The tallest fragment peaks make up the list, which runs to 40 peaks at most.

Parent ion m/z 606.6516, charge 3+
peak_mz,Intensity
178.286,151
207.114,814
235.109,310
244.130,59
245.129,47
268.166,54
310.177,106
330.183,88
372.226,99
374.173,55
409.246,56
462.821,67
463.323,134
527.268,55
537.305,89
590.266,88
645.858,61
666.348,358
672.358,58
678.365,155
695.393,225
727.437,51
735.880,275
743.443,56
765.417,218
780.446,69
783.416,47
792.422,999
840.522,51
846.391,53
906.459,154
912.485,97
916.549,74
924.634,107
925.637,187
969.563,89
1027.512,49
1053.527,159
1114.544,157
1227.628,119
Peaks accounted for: 310.18 [y(2) +YK], 409.25 [y(3) +V], 537.31 [y(4) +Q], 666.35 [y(5) +E], 765.42 [y(6) +V], 912.49 [y(7) +F], 1027.51 [y(8) +D], 1114.54 [y(9) +S], 1227.63 [y(10) +L], 678.37 [y(11)++ +K], 735.88 [y(12)++ +D], 792.42 [y(13)++ +I], 235.11 [b(2) +SF], 906.46 [b(8)], 1053.53 [b(9) +F], 527.27 [b(9)++], 783.42 [y(13)-H2O++], 330.18 [b(3)-H2O], 207.11 [a(2)], 244.13 [internal DK]
Proposed peptide: SFIDKLSDFVEQVYK
Confidence: 99%
Molecular formula: C85H128N18O26; Calculated monoisotopic mass: 1816.9247 Da; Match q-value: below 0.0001; Protein: Hydrogenase-2 large chain (hybC, P0ACE1); Location: 245-259; Protein's organism: Escherichia coli; Order taken from the database: S1-F2, Y14-K15

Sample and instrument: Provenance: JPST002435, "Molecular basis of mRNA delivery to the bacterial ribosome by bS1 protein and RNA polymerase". The specimen is from Escherichia coli. Experimental condition: fraction: peptide SEC fraction 10. Proteolysis was carried out with trypsin. MS2 spectra: HCD, acquired on Orbitrap Fusion Lumos.